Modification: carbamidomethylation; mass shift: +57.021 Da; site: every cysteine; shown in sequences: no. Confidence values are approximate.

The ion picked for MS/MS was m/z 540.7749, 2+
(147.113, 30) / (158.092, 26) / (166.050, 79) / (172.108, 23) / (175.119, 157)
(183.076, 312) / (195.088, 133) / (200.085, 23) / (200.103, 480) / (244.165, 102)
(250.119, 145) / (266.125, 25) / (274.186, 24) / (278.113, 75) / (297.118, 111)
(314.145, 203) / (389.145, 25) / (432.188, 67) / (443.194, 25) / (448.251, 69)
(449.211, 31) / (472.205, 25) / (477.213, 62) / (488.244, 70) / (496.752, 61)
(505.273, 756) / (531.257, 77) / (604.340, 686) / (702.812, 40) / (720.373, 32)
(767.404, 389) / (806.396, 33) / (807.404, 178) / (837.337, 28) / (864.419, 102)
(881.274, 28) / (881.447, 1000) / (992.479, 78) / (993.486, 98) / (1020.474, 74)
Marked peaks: y1 175.119 | y2 274.186 | y4 448.251 | y5 505.273 | y6 604.340 | y7 767.404 | y8 881.447 | b2 200.103 | b3 314.145 | b4 477.213 | y1-17 158.092 | y5-17 488.244 | y8-17 864.419 | y9-17 992.479 | b2-17 183.076 | b3-17 297.118 | a2 172.108 | a4 449.211 | internal-NY-28 250.119 | internal-NY 278.113
Rank 1: AQNYVGSSVR (near certain)
Mods: none
Molecular formula: C45H73N15O16
Precursor mass error: -0.7 ppm
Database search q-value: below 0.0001
Protein's organism: Bdellovibrio bacteriovorus
Observed mass: 1079.535 Da

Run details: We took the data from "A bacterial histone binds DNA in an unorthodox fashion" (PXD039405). Sample conditions: organism: Bdellovibrio bacteriovorus; material: cells; extract: whole cell extract; method: Q Exactive, HCD, 120 min gradient. Protein cleavage by trypsin. Spectra were acquired by HCD fragmentation.